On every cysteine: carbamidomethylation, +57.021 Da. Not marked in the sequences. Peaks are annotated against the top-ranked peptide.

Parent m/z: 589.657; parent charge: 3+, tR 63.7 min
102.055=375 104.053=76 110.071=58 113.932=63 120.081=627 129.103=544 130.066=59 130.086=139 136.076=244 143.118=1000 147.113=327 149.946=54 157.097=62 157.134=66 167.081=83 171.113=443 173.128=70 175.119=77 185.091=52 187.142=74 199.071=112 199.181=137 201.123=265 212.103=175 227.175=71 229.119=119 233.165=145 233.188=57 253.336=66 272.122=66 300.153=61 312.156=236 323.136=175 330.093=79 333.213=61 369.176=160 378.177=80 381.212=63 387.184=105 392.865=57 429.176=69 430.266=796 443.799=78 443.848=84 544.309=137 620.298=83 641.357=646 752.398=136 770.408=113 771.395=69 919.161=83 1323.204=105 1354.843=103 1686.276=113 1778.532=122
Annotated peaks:
m/z 147.113: y1
m/z 333.213: y3
m/z 430.266: y4
m/z 544.309: y5
m/z 641.357: y6
m/z 770.408: y7
m/z 171.113: b2
m/z 300.153: b3
m/z 387.184: b4
m/z 129.103: y1-H2O
m/z 130.086: y1-NH3
m/z 752.398: y7-H2O
m/z 369.176: b4-H2O
m/z 143.118: a2
m/z 157.097: GV internal
m/z 167.081: PS-H2O internal
m/z 173.128: SI-CO internal
m/z 185.091: PS internal
m/z 199.181: II-CO internal
m/z 201.123: SI internal
m/z 212.103: PN internal
m/z 227.175: II internal
m/z 229.119: ID internal
m/z 272.122: DGV internal
m/z 102.055: imm E
Best hit: GIESIIIDGVEPNPSVK
How sure: 0.99
Modified residues: none | Calculated mass: 1765.9462 Da | Share of listed intensity explained: 65% | Termini: one end was not made by the enzyme

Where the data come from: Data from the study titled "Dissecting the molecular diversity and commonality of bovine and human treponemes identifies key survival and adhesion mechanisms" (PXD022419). Recorded for this sample: material: cell pellet. The enzyme used for digestion was trypsin. Instrument | Q Exactive.